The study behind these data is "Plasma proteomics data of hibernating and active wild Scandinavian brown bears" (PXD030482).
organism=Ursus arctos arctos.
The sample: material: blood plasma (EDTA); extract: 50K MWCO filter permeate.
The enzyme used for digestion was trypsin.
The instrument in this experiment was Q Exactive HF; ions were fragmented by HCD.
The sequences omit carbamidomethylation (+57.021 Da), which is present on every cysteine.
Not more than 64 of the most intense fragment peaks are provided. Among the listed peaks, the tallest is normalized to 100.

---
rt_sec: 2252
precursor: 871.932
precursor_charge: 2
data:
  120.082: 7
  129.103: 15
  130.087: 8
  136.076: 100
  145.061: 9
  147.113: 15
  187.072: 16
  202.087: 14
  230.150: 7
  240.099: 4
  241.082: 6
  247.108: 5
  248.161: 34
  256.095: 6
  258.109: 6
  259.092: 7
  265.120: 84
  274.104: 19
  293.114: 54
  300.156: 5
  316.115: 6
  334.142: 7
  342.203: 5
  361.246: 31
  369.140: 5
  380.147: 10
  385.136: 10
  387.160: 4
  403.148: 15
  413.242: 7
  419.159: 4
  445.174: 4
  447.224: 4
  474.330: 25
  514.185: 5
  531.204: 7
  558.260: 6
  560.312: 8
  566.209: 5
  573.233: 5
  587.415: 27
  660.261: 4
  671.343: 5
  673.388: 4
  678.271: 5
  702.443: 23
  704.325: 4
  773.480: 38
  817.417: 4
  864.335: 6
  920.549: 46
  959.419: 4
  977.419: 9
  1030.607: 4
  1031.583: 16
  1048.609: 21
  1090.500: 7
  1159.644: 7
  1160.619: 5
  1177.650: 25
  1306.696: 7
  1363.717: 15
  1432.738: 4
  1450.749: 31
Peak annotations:
| m/z | ion |
|---|---|
| 147.113 | y1 +K |
| 248.161 | y2 +T |
| 361.246 | y3 +L |
| 474.330 | y4 +L |
| 587.415 | y5 +L |
| 702.443 | y6 +D |
| 773.480 | y7 +A |
| 920.549 | y8 +F |
| 1048.609 | y9 +Q |
| 1177.650 | y10 +E |
| 1306.696 | y11 +E |
| 1363.717 | y12 +G |
| 1450.749 | y13 +S |
| 293.114 | b2 +YE |
| 380.147 | b3 +S |
| 566.209 | b5 +GE |
| 129.103 | y1-H2O |
| 130.087 | y1-NH3 |
| 230.150 | y2-H2O |
| 1030.607 | y9-H2O |
| 1031.583 | y9-NH3 |
| 1159.644 | y10-H2O |
| 1160.619 | y10-NH3 |
| 1432.738 | y13-H2O |
| 419.159 | b4-H2O |
| 265.120 | a2 |
| 145.061 | int SG |
| 187.072 | int GE |
| 240.099 | int EQ-H2O |
| 241.082 | int EE-H2O |
| 256.095 | int ESG-H2O |
| 258.109 | int EQ |
| 259.092 | int EE |
| 274.104 | int ESG |
| 300.156 | int ADL |
| 316.115 | int GEE |
| 334.142 | int FAD |
| 342.203 | int DLL |
| 403.148 | int ESGE |
| 413.242 | int ADLL |
| 447.224 | int FADL |
| 120.082 | Imm-F |
| 136.076 | Imm-Y |
Best hit: YESGEEQFADLLLTK
Certainty: 99%
Mods: none
Molecular formula: C78H119N17O28
Measured neutral mass: 1741.849 Da
Order not shown by the fragments: Y1-E2